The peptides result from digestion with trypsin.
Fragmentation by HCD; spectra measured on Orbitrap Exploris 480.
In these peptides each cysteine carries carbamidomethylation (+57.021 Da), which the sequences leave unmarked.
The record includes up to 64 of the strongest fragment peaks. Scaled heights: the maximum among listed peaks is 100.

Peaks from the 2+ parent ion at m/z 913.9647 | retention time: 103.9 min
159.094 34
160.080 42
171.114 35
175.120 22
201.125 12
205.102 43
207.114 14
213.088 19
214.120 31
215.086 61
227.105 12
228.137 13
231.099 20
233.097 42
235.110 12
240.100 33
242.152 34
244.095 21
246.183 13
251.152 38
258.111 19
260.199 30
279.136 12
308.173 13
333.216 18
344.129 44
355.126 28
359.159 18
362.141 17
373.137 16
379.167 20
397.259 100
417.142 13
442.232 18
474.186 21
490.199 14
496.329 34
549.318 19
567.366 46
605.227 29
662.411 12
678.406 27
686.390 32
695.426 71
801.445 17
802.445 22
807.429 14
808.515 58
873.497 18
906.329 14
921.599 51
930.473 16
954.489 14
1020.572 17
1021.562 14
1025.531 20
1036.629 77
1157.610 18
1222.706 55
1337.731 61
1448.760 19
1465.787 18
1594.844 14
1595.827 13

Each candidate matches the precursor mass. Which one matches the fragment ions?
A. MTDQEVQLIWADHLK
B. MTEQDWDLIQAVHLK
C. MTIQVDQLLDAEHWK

Option: B; peptide: MTEQDWDLIQAVHLK.

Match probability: 0.99
Matched peaks:
ion	m/z
immonium W	159.094
int. AV	171.114
a2	205.102
int. TE-H2O	213.088
b2-H2O	215.086
int. TE	231.099
b2	233.097
int. EQ-H2O	240.100
int. IQ	242.152
int. QD	244.095
int. HL	251.152
int. EQ	258.111
y2	260.199
int. AVH	308.173
b3-H2O	344.129
int. EQD-H2O	355.126
int. TEQ	359.159
b3	362.141
int. EQD	373.137
y3	397.259
int. DWD	417.142
int. TEQD	474.186
b4	490.199
y4	496.329
y5	567.366
b5	605.227
y6-NH3	678.406
y6	695.426
y7	808.515
b7	906.329
y8	921.599
y9	1036.629
y10	1222.706
y11	1337.731
y12-NH3	1448.760
y12	1465.787
y13	1594.844